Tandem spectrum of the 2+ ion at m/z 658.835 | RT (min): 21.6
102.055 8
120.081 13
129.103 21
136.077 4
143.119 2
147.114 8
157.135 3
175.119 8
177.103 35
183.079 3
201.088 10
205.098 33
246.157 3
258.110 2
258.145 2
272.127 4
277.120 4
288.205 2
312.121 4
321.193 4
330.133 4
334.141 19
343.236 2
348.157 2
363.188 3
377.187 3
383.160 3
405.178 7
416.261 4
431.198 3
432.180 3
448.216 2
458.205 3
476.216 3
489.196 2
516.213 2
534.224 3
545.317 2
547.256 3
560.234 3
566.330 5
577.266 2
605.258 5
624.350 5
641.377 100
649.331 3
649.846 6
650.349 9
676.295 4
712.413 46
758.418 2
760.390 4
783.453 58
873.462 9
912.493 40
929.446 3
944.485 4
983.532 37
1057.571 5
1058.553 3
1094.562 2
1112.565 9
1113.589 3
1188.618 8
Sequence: GFEAEAAPQGALR (confident, 99%)
PTMs: none | Formula: C57H89N17O19 | Explained intensity: 76% | Protein match: Flp pilus assembly protein CpaB (cpaB, A0A4P6HNB0) | Stretches of unproven order: G1-F2, P8-Q9, G10-A11
Marked peaks:
- 102.055: E immonium
- 120.081: F immonium
- 175.119: y1
- 177.103: a2
- 183.079: EA-H2O internal
- 201.088: EA internal
- 205.098: b2
- 272.127: AEA internal
- 277.120: FE internal
- 288.205: y2
- 312.121: EAE-H2O internal
- 321.193: y6^2
- 330.133: EAE internal
- 334.141: b3
- 348.157: FEA internal
- 405.178: b4
- 416.261: y4
- 516.213: b5-H2O
- 534.224: b5
- 577.266: a6
- 605.258: b6
- 624.350: y6-NH3
- 641.377: y6
- 676.295: b7
- 712.413: y7
- 783.453: y8
- 912.493: y9
- 983.532: y10
- 1094.562: y11-H2O
- 1112.565: y11

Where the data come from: Sample conditions: material: cells; genotype: wild type; treatment: electron donor: methanol; dose: 20 mM; medium: sulfate basal medium with cobalt and vitamin B12; time: mid-exponential phase. Protease for the digest: trypsin. Note that the data were acquired on Orbitrap Exploris 480 with HCD fragmentation.